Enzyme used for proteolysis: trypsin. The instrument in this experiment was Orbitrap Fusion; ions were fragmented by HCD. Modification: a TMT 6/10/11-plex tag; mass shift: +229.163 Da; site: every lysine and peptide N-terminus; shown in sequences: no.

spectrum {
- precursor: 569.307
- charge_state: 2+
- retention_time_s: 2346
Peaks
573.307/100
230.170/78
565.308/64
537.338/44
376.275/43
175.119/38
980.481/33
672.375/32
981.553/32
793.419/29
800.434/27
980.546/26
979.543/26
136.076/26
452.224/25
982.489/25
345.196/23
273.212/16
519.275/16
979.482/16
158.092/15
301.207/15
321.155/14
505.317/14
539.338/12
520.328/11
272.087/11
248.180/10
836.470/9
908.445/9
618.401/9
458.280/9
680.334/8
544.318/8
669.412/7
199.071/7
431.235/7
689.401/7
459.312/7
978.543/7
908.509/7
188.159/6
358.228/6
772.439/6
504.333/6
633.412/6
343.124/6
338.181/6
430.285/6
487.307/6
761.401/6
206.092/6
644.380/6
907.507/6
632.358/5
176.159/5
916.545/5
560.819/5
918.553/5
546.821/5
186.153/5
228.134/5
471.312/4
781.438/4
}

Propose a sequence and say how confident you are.
  DIDVQYR [almost certain, 99%]

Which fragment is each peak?
mz,ion
175.119,y1+
338.181,y2+
565.308,y4+
680.334,y5+
793.419,y6+
345.196,b1+
458.280,b2+
573.307,b3+
672.375,b4+
800.434,b5+
158.092,y1-NH3+
321.155,y2-NH3+
430.285,a2+
644.380,a4+
772.439,a5+
136.076,imm. Y
230.170,intact tag

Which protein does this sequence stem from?
Inhibitor of growth protein (Dmel\CG7379, Q9VEF5), residues 41 to 47.

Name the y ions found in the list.
y1, y2, y4, y5 and y6.